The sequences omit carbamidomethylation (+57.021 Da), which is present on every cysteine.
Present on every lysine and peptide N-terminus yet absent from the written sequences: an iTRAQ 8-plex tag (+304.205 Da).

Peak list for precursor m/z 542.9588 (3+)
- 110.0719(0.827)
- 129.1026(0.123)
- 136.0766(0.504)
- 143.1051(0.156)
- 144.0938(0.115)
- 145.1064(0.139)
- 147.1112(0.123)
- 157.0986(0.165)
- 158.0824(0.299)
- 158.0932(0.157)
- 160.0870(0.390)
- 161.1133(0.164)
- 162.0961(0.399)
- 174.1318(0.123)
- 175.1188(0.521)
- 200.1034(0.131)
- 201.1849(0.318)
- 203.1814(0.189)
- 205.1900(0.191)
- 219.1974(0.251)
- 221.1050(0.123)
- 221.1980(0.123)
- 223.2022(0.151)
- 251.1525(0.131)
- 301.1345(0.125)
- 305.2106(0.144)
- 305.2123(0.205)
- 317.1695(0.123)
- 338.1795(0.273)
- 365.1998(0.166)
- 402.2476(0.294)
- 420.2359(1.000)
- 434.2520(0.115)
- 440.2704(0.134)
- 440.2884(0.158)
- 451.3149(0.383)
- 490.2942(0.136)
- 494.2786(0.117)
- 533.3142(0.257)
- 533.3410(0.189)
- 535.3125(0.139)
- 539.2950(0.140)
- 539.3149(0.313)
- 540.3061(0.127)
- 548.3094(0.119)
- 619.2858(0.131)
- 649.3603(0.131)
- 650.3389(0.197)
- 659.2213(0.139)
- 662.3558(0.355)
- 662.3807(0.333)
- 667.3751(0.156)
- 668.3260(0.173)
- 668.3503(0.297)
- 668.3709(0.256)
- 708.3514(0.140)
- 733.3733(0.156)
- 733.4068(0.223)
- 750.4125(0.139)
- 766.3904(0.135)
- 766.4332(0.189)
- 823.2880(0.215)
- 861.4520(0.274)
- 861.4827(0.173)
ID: DIEAQVQHGGLR (probable, 90%)
Chemical formula: C62[13C]7H115N22[15N]O22; Calculated monoisotopic mass: 1625.8792 Da; Explained intensity: 33%; Cleavages seen: 9 of 11; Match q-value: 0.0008; Protein match: Hexose-6-phosphate dehydrogenase/glucose 1-dehydrogenase (H6PD, A0ABI8AH70); Taxon: Felis catus; Residues the ladder does not order: G9-L11
Identified fragments: 110.0719 [Imm-H], 158.0932 [y1-NH3], 175.1188 [y1], 305.2106 [tag ion], 402.2476 [y4], 420.2359 [b1], 533.3142 [b2], 539.2950 [y5], 650.3389 [y6-NH3], 662.3558 [b3], 667.3751 [y6], 733.4068 [b4], 766.4332 [y7], 861.4520 [b5]

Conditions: The sample analysed here came from Felis catus. Digestion was done with trypsin. For these measurements the instrument was TripleTOF 5600.